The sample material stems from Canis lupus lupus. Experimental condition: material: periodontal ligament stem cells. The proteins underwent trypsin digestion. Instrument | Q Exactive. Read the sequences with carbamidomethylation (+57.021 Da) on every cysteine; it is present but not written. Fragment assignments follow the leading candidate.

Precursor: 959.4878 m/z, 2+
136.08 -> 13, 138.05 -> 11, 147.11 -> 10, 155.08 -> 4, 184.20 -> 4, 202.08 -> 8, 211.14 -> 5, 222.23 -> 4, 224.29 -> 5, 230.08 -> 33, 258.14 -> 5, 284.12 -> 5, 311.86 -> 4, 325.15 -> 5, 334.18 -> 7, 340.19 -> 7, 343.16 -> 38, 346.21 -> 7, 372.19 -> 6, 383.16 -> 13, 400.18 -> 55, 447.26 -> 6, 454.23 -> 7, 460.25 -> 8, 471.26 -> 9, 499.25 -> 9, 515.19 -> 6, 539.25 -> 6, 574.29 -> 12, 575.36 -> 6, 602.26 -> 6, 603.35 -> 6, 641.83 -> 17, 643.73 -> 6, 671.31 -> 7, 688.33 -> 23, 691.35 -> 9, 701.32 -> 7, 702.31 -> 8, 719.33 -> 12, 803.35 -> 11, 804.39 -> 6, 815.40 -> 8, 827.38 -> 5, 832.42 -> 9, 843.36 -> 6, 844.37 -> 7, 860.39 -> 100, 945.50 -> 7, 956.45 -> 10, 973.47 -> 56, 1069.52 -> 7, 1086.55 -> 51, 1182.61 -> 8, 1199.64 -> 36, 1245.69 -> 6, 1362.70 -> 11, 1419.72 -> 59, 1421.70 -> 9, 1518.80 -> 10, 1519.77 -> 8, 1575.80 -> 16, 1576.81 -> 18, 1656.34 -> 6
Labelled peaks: imm(Y) = 136.08, y1 = 147.11, a2 = 202.08, b2 = 230.08, y2-NH3 = 258.14, b3-H2O = 325.15, GYL internal = 334.18, b3 = 343.16, y3 = 346.21, a4 = 372.19, b4-NH3 = 383.16, b4 = 400.18, GYLL internal = 447.26, y4 = 460.25, a5 = 471.26, b5 = 499.25, b6-NH3 = 539.25, y5 = 574.29, y6-NH3 = 671.31, y6 = 688.33, a7 = 691.35, b7-H2O = 701.32, b7-NH3 = 702.31, b7 = 719.33, y7 = 803.35, b8-NH3 = 815.40, b8 = 832.42, y8-NH3 = 843.36, y8 = 860.39, b9 = 945.50, y9-NH3 = 956.45, y9 = 973.47, y10-NH3 = 1069.52, y10 = 1086.55, y11-NH3 = 1182.61, y11 = 1199.64, y12 = 1362.70, y13 = 1419.72, y14 = 1518.80, y15 = 1575.80, y15 13C = 1576.81
Ranking:
1. NDLGVGYLLIGDNNNAQK | 0.99
Modified residues: none
Formula: C82H132N24O29
Error: +1.0 ppm
Explained intensity: 83%
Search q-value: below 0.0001
Measured neutral mass: 1916.961 Da